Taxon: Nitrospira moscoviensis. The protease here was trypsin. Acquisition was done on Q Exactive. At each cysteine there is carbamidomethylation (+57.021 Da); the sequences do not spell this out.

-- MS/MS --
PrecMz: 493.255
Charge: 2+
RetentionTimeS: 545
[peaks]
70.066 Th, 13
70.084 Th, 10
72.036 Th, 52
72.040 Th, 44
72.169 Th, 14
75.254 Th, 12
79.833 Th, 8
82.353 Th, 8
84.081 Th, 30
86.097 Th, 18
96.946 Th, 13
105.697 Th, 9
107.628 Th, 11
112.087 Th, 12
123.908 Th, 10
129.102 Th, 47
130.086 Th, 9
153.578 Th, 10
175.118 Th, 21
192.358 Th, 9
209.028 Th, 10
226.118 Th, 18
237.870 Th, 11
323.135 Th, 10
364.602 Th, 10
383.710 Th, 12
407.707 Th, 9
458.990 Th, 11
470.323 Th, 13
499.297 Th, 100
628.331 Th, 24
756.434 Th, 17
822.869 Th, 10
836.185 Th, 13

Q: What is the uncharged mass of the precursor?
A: A neutral mass of 984.495 Da follows from (m/z − 1.00728) × 2.

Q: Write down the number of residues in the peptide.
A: 8 residues long.

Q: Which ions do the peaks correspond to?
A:
P immonium 70.07
K-17 immonium 84.08
L/I immonium 86.10
R-17 immonium 112.09
y1 175.12
y4 499.30
y5 628.33
y6 756.43

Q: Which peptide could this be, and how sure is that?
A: DNKEPNIR (prob. 98%)

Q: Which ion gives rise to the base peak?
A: m/z 499.297 is assigned as y4, that is, the last 4 residues (PNIR), charge 1+.

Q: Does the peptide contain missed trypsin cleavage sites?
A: Total missed: 1 (after K3).